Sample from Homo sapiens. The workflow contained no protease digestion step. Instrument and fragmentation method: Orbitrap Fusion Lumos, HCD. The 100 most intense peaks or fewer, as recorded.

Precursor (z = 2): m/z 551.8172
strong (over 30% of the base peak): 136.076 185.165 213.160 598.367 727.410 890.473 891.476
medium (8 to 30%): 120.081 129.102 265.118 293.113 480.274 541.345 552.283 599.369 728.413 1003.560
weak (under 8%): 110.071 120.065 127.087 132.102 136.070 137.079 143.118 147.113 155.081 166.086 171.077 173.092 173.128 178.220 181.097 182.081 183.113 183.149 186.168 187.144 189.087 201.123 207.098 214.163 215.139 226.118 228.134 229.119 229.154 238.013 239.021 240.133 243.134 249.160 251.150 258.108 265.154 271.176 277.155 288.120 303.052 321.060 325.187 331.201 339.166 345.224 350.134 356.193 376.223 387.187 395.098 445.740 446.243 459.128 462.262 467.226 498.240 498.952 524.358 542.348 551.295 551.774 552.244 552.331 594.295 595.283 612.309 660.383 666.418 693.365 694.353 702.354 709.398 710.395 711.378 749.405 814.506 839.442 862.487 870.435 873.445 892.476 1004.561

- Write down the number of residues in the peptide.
  Number of residues: 10.

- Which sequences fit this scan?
  1) VLYEGPVRGL (99%)

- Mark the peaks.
  y8 890.473
y6 598.367
a2 185.165
y7 727.410
y8 M+1 891.476
imm Y 136.076
b2 213.160
y6 M+1 599.369
y5 541.345
int YE 293.113
y7 M+1 728.413
int YE-CO 265.118
y9 1003.560
y8²⁺ 445.740
y9 M+1 1004.561
int LY-CO 249.160
y7-H2O 709.398
b3 376.223
int LY 277.155
a2 M+1 186.168
b2 M+1 214.163
y1 132.102
y3 345.224
y8 M+2 892.476
y5 M+1 542.348
y8-NH3 873.445
int GP 155.081
y8²⁺ M+1 446.243
int GP-CO 127.087
y7-H2O M+1 710.395
y5²⁺ 271.176
imm Y M+1 137.079
int YEG 350.134